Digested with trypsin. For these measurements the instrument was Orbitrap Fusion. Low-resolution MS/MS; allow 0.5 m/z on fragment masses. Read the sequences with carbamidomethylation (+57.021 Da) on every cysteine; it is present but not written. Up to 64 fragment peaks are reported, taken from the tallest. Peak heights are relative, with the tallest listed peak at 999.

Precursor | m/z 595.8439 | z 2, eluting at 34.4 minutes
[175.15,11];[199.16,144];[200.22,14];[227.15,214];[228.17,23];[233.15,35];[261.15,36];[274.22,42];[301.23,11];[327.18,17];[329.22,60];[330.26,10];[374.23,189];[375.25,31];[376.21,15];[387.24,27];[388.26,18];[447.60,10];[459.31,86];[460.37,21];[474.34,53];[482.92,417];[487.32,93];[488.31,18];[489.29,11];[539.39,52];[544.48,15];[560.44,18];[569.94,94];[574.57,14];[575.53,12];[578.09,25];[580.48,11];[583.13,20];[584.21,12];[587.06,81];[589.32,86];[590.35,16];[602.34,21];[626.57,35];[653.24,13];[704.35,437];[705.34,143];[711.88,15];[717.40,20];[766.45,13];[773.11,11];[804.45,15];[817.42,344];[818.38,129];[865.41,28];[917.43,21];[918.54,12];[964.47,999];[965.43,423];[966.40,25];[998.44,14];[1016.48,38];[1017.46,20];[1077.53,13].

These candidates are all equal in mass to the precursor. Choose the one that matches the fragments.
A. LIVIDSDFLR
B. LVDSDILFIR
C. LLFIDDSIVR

(C)

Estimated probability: 99%
Fragment ions: y8 at 964.47; y6 at 704.35; y8 13C at 965.43; y8(2+) at 482.92; y7 at 817.42; b2 at 227.15; b3 at 374.23; a2 at 199.16; y6 13C at 705.34; y7 13C at 818.38; b4 at 487.32; y5 at 589.32; a4 at 459.31; precursor-H2O(2+) at 587.06; y4 at 474.34; y9(2+) at 539.39; y2 at 274.22; b9 at 1016.48; b3 13C at 375.25; y3 at 387.24; b5 at 602.34; b8 at 917.43; b9 13C at 1017.46; b6 at 717.40; b4 13C at 488.31; y5 13C at 590.35; b7 at 804.45; b8 13C at 918.54; y1 at 175.15